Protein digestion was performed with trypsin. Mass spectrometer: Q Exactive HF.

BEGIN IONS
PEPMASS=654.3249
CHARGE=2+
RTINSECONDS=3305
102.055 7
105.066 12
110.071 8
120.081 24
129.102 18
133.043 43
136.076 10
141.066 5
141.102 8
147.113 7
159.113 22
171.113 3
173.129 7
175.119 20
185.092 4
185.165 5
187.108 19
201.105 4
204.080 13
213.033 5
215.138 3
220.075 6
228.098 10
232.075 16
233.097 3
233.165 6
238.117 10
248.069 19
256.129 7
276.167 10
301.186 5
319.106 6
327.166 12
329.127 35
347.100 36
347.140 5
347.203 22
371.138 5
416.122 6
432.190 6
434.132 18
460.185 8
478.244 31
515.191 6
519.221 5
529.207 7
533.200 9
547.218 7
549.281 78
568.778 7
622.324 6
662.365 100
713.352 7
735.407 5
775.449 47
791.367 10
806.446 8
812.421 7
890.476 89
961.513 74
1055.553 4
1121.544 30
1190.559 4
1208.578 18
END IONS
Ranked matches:
* VSC[+57.0215]ADILAMATR (confident)
Modifications: carbamidomethylation on C3
Calculated monoisotopic mass: 1306.6373 Da
Share of listed intensity explained: 74%
Bonds covered: 11 of 11
Order not shown by the fragments: none
Peaks accounted for: y6 at 662.365, y8 at 890.476, y5 at 549.281, y9 at 961.513, y7 at 775.449, imm. C(cam) at 133.043, int. C[+57.0215]AD at 347.100, b3-H2O at 329.127, y4 at 478.244, y10 at 1121.544, a2 at 159.113, y3 at 347.203, y1 at 175.119, int. SC[+57.0215] at 248.069, b2 at 187.108, int. SC[+57.0215]AD at 434.132, y11 at 1208.578, int. C[+57.0215]A at 232.075, int. C[+57.0215]A-CO at 204.080, y2 at 276.167, b5 at 533.200, int. C[+57.0215]ADI at 460.185, b5-H2O at 515.191, int. SC[+57.0215]-CO at 220.075, int. SC[+57.0215]A at 319.106, b3 at 347.140, y11-H2O at 1190.559